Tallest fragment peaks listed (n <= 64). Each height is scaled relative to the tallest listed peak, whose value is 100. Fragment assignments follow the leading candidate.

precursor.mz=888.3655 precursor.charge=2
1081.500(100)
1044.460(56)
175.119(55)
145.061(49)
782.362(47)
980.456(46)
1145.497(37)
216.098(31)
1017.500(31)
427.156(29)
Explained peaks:
ion	m/z
y1 +R	175.12
y6	782.36
y8 +DF	1044.46
y9 +T	1145.50
b2 +SG	145.06
b3 +A	216.10
y8-CH4SO	980.46
y9-CH4SO	1081.50
b6-H2O	427.16
Suggested sequence: SGAGGDDATDFAEM(ox)LM(ox)R
Chance of being right: 90%
Chemical formula: C70H110N20O30S2 | Monoisotopic mass: 1774.7138 Da | Error: +1.5 ppm | Intensity explained: 94% | Bonds covered: 6 of 16 | Residues whose order the peaks leave open: S1-G2, G4-A8, D10-F11, A12-M16

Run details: The sample was prepared from Microbacterium sp. The protein sample was treated with trypsin for digestion. The measurements were made on Q Exactive HF.